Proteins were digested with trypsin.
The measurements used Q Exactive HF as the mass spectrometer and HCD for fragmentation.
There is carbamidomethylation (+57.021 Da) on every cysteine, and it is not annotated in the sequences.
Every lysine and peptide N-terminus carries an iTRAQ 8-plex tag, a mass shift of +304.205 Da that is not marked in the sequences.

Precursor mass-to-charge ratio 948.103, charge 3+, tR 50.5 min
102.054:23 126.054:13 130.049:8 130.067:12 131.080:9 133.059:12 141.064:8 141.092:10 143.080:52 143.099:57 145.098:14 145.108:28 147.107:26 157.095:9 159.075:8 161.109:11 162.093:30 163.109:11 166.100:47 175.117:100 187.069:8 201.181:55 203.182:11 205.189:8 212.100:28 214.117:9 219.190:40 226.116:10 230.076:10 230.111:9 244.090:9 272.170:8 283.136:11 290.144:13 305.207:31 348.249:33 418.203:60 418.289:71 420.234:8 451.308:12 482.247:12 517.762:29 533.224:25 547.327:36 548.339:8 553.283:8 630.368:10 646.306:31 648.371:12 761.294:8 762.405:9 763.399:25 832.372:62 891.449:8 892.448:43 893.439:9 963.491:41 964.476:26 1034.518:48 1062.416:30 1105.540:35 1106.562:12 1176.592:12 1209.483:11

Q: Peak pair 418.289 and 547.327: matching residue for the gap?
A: The observed gap, 129.038, agrees with the residue mass of glutamate (E), 129.043.

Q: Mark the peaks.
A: 175.117 y(1) +R; 290.144 y(2) +D; 418.203 y(3) +Q; 533.224 y(4) +D; 646.306 y(5) +L; 832.372 y(7) +GE; 1062.416 y(9) +DD; 1209.483 y(10) +F; 418.289 b(1) +I; 547.327 b(2) +E; 648.371 b(3) +T; 763.399 b(4) +N[Deamidated]; 892.448 b(5) +E; 963.491 b(6) +A; 1034.518 b(7) +A; 1105.540 b(8) +A; 1176.592 b(9) +A; 630.368 b(3)-H2O; 212.100 internal AAS-H2O; 214.117 internal AAA; 230.111 internal AAS; 102.054 imm. E; 305.207 whole tag

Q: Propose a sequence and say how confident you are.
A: IETN[Deamidated]EAAAAASANNFDDGELDQDR [99%]

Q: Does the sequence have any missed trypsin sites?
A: No site was missed.

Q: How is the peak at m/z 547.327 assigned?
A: At m/z 547.327 the ion is b(2), which denotes the first 2 residues (IE), charge 1+.

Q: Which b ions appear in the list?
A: b1, b2, b3, b4, b5, b6, b7, b8 and b9.

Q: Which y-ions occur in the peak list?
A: y1, y2, y3, y4, y5, y7, y9 and y10.